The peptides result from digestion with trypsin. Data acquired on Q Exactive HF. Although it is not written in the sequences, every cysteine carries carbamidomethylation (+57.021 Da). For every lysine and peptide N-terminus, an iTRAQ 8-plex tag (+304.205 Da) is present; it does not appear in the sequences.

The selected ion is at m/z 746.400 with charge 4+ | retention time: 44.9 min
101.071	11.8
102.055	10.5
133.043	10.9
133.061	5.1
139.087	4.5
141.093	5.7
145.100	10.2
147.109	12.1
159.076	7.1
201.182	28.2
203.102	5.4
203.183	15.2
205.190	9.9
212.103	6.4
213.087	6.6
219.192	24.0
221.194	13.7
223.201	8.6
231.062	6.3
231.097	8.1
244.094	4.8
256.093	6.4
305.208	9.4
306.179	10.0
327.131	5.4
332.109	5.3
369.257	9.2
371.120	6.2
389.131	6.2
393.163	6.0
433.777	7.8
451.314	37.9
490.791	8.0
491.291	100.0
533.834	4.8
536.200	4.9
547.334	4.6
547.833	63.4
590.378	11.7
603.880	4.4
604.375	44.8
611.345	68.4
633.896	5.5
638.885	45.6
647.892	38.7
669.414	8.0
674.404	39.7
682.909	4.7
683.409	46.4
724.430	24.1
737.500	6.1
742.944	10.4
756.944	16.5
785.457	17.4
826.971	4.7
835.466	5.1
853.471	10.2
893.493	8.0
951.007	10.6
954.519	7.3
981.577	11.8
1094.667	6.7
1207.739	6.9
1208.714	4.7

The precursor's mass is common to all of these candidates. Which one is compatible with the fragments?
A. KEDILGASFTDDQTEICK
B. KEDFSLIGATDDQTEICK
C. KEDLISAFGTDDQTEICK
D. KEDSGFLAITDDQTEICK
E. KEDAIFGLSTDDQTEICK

Final answer: C, KEDLISAFGTDDQTEICK. For the b and y ions, the match counts are 18 for A, 14 for B, 21 for C, 14 for D and 14 for E.

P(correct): 0.99
Peak assignments:
  491.29 b(3)^2+
  611.35 y(2)
  547.83 b(4)^2+
  683.41 b(7)^2+
  638.89 b(6)-H2O^2+
  604.38 b(5)^2+
  674.40 b(7)-H2O^2+
  647.89 b(6)^2+
  451.31 y(1)
  724.43 y(3)
  785.46 b(9)^2+
  756.94 b(8)^2+
  981.58 b(3)
  101.07 immonium Q
  133.04 immonium C(cam)
  951.01 b(12)^2+
  102.06 immonium E
  853.47 y(4)
  306.18 y(2)^2+
  305.21 cleaved tag
  369.26 b(1)^2+
  231.10 internal TE
  893.49 b(11)^2+
  433.78 b(2)^2+
  954.52 y(5)
  159.08 internal SA
  1207.74 b(5)
  1094.67 b(4)
  213.09 internal TE-H2O
  231.06 internal DD
  389.13 internal GTDD
  737.50 b(1)
  203.10 internal TE-CO
  332.11 internal TDD
  835.47 y(4)-H2O
  244.09 internal DQ
  826.97 b(10)-H2O^2+